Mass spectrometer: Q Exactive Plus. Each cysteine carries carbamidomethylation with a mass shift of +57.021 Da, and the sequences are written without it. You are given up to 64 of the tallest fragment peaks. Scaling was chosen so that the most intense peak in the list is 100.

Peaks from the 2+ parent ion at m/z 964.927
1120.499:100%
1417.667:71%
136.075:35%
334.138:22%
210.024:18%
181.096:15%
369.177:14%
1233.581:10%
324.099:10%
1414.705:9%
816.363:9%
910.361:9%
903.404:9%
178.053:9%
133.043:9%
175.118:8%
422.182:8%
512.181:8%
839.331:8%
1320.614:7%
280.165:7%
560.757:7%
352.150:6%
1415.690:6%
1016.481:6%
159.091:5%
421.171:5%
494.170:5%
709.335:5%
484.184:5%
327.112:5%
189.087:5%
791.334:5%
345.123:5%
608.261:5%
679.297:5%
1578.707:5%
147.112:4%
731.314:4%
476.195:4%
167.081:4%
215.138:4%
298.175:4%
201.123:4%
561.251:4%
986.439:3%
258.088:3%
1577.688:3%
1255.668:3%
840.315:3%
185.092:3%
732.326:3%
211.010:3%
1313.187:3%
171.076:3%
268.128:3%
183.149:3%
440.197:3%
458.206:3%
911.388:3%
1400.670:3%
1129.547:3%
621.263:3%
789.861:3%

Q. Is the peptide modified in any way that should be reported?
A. No, there is none to report.

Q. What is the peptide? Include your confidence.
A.
1) STYCPSLPLACAWSCR: very strong

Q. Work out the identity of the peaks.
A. 133.043 C(cam) immonium, 136.075 Y immonium, 159.091 W immonium, 167.081 int(PS-H2O), 171.076 b2-H2O, 175.118 y1, 185.092 int(PS), 189.087 b2, 201.123 int(SL), 258.088 int(CP), 280.165 int(PSL-H2O), 298.175 int(PSL), 324.099 int(YC), 327.112 int(CPS-H2O), 334.138 b3-H2O, 345.123 int(CPS), 352.150 b3, 422.182 y3, 458.206 int(CPSL), 484.184 a4, 494.170 b4-H2O, 512.181 b4, 560.757 y9++, 561.251 y9++ iso1, 608.261 y4, 679.297 y5, 709.335 y12++, 791.334 b7-H2O, 839.331 y6, 910.361 y7, 1120.499 y9, 1233.581 y10, 1320.614 y11, 1417.667 y12, 1577.688 y13, 1578.707 y13 iso1

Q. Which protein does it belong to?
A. Mediator of RNA polymerase II transcription subunit 16 (Med16, Q6PGF3), residues 15 to 30.

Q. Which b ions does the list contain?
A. b2, b3 and b4.

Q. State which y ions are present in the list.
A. y1, y3, y4, y5, y6, y7, y9, y10, y11, y12 and y13.

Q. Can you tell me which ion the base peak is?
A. Ion y9 is the peak at m/z 1120.499: the last 9 residues (PLACAWSCR), charge 1+.